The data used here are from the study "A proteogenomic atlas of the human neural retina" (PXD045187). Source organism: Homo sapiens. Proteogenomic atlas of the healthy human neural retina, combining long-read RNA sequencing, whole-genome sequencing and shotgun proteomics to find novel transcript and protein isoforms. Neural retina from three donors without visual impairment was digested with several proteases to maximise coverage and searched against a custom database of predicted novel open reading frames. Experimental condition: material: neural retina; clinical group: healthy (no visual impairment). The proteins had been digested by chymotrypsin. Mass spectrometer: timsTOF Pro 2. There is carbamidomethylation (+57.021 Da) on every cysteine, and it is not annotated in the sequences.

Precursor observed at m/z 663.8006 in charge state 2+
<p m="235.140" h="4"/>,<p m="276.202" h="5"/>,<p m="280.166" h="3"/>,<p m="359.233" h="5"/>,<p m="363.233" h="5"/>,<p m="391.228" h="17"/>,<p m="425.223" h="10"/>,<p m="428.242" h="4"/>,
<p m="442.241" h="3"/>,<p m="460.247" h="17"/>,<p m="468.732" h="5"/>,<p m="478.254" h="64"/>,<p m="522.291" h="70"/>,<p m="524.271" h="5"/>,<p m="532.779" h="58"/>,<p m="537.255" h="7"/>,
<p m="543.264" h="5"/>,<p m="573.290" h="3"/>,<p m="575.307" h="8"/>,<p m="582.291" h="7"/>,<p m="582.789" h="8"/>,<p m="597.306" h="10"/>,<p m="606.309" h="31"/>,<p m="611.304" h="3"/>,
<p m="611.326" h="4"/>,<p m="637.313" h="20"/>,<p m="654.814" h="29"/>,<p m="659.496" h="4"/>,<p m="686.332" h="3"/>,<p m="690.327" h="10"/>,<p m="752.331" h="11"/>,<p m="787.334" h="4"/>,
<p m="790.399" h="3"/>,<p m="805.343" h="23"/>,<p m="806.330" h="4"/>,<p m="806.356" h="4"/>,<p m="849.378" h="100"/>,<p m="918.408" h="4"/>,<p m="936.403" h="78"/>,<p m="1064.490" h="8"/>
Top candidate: DFKSPDDPSRY - 0.99
Mods: none
Precursor mass error: -1.6 ppm
Matched intensity: 82%
Protein: Alpha-enolase (ENO1, P06733)
Location: 260-270
Protein's organism: Homo sapiens
Ion assignments: 425.223 -> y3 | 522.291 -> y4 | 637.313 -> y5 | 752.331 -> y6 | 849.378 -> y7 | 936.403 -> y8 | 468.732 -> y8^2+ | 1064.490 -> y9 | 532.779 -> y9^2+ | 606.309 -> y10^2+ | 478.254 -> b4 | 575.307 -> b5 | 690.327 -> b6 | 805.343 -> b7 | 573.290 -> b10^2+ | 918.408 -> y8-18 | 597.306 -> y10-18^2+ | 787.334 -> b7-18 | 654.814 -> p-18^2+ | 806.356 -> b7 iso1